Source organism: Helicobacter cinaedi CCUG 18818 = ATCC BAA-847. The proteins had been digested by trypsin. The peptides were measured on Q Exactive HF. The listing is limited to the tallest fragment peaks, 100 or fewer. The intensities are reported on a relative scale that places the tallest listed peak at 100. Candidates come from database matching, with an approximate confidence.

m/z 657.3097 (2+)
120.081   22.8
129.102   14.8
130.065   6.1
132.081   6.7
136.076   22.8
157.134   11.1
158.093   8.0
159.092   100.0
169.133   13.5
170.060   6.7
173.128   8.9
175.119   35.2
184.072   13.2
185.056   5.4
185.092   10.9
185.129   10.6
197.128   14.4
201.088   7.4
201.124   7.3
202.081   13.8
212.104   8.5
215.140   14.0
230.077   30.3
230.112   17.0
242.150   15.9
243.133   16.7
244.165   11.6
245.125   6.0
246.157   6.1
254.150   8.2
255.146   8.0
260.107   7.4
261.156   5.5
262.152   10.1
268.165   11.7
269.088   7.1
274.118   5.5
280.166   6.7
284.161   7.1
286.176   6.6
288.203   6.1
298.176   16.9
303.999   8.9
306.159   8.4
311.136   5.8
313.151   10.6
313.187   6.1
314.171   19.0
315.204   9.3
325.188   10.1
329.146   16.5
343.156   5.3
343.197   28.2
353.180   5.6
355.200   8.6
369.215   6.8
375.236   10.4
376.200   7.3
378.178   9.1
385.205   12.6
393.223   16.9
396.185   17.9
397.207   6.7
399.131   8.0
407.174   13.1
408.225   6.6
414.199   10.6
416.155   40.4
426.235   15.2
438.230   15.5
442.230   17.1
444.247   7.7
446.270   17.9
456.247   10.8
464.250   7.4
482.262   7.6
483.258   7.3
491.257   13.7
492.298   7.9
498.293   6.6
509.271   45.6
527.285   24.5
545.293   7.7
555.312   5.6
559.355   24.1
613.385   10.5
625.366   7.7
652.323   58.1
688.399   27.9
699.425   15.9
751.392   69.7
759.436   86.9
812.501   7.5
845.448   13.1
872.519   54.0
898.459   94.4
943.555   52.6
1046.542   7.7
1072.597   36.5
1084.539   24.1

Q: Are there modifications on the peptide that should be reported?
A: Yes, modified as follows: carbamidomethylation on C6.

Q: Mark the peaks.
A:
imm. F 120.081
y1-NH3 158.093
imm. W 159.092
y1 175.119
a2 202.081
b2 230.077
y2 246.157
y6^2 376.200
y3 393.223
b3-NH3 399.131
int FVC(cam) 407.174
b3 416.155
y4 492.298
y5 652.323
y6 751.392
y7 898.459
y8 1084.539

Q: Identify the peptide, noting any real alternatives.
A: NDWFVC(cam)VFAR (99%)
Likely also present: GAIEAIAELAISR, 2+, precursor 657.38. Ions: b3 242.150, y2 262.152, y3 375.236, b5 442.230, y4 446.270, b6 555.312, y5 559.355, y6 688.399, y7 759.436, y8 872.519, y9 943.555, y10 1072.597